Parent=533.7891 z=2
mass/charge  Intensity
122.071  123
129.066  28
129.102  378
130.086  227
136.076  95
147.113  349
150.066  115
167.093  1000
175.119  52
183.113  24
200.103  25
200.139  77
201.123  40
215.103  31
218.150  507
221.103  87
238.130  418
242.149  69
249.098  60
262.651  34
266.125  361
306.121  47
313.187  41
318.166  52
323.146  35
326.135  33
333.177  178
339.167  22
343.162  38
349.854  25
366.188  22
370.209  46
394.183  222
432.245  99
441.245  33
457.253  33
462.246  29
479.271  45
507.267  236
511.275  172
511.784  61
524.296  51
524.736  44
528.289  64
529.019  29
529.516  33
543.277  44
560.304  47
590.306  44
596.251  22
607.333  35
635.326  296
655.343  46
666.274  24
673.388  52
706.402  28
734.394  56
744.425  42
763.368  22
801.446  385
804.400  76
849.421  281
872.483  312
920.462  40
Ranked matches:
  H(cam)AGALQVDAK (0.60)
  (cam)-HAGALQVDAK (0.30)
The fragments leave the site open.
Peak labels (top candidate):
  129.066 internal-AG
  129.102 y1-H2O
  130.086 y1-NH3
  147.113 y1
  167.093 a1
  200.103 internal-AGA
  200.139 y2-H2O
  201.123 y2-NH3
  215.103 internal-VD
  218.150 y2
  238.130 a2
  242.149 internal-LQ
  266.125 b2
  313.187 internal-ALQ
  318.166 b6(2+)
  323.146 b3
  333.177 y3
  343.162 internal-QVD
  366.188 a4
  370.209 internal-GALQ
  394.183 b4
  432.245 y4
  479.271 a5
  507.267 b5
  543.277 y5-NH3
  560.304 y5
  607.333 a6
  635.326 b6
  673.388 y6
  706.402 a7
  734.394 b7
  744.425 y7
  801.446 y8
  849.421 b8
  872.483 y9
  920.462 b9

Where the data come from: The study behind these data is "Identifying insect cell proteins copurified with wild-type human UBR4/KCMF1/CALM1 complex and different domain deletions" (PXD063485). The analysed material came from Trichoplusia ni. Experimental condition: strain: High Five cells; material: purified recombinant human UBR4/KCMF1/CALM1 complex with copurified insect proteins; extract: HisTrap affinity and size-exclusion purification. Peptides were generated by digestion with trypsin. Mass spectrometer: Orbitrap Exploris 480. Fragmentation method: HCD.